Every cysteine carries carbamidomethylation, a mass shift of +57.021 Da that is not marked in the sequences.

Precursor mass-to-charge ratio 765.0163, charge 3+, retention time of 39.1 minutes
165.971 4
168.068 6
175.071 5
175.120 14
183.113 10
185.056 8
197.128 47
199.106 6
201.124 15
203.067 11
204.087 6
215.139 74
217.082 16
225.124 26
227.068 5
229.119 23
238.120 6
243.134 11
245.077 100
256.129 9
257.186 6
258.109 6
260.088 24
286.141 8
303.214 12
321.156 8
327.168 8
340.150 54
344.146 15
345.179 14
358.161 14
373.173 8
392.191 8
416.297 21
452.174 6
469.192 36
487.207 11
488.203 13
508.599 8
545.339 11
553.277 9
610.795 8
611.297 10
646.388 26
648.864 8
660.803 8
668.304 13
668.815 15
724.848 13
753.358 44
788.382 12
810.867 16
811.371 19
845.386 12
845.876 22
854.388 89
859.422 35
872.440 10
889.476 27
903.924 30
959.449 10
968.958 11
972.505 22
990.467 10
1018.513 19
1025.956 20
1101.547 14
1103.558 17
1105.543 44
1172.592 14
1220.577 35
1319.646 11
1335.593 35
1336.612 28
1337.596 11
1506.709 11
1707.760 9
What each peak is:
mz,ion
175.071,SD-CO internal
185.056,SD-H2O internal
201.124,LD-CO internal
203.067,SD internal
215.139,a_2
217.082,SE internal
225.124,b_2-H2O
227.068,DE-H2O internal
229.119,LD internal
243.134,b_2
245.077,DE internal
260.088,SDG internal
286.141,DGL internal
303.214,y_2
340.150,b_3-H2O
344.146,DEV internal
358.161,b_3
373.173,SDGL internal
416.297,y_3
469.192,b_4-H2O
487.207,b_4
545.339,y_4
553.277,y_9^2+
610.795,y_10^2+
611.297,y_10^2+ M+1
646.388,y_5
668.304,y_11^2+
724.848,y_12^2+
753.358,y_13^2+
810.867,y_14^2+
811.371,y_14^2+ M+1
845.386,y_15-H2O^2+
845.876,y_15-NH3^2+
854.388,y_15^2+
872.440,y_7-NH3
889.476,y_7
903.924,y_16^2+
1018.513,y_8
1025.956,y_18^2+
1105.543,y_9
1220.577,y_10
1335.593,y_11
1707.760,y_15
Assignment: ELDEVSDGLDDSENETELRK
Confidence: 99%
Theoretical neutral mass: 2292.0241 Da
Error: +1.3 ppm
Share of listed intensity explained: 71%
Precursor neutral mass: 2292.027 Da

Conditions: Proteolysis was carried out with trypsin. Precursor fragmentation: HCD.